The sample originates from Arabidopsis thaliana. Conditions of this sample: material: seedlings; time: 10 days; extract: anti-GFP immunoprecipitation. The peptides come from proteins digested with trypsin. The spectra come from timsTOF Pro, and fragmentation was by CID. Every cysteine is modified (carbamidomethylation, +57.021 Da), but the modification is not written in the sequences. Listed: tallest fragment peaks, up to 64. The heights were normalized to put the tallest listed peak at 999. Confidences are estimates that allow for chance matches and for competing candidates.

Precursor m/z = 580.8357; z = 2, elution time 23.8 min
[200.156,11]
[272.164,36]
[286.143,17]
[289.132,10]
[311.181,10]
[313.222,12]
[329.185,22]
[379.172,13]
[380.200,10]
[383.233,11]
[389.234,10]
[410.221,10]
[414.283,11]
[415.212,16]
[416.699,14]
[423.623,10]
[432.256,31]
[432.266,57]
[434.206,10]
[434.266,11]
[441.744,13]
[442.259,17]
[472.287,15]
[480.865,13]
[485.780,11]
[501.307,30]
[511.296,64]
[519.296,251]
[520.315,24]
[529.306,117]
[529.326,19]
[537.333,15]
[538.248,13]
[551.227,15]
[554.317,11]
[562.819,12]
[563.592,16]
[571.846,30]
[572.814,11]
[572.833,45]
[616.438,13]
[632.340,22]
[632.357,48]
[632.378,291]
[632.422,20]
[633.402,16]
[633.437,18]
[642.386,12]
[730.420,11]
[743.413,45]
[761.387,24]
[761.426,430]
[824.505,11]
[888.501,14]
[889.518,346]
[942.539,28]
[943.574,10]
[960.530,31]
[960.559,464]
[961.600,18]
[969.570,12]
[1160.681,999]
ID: SIAKELSGTVR - secure
PTMs: none; Chemical formula: C49H89N15O17; Mass error: +0.7 ppm; Bonds covered: 7 of 10; Observed mass: 1159.657 Da; Order not shown by the fragments: G8-R11
Fragment annotation: y4 at 432.26; y5 at 519.30; y6 at 632.38; y7 at 761.43; y8 at 889.52; y9 at 960.56; y10^2 at 537.33; b3 at 272.16; b5 at 529.31; b6 at 642.39; y7-H2O at 743.41; y9-H2O at 942.54; b4-NH3 at 383.23; b5-H2O at 511.30; a5 at 501.31; parent-H2O^2 at 571.85; parent at 1160.68; int(AKE) at 329.19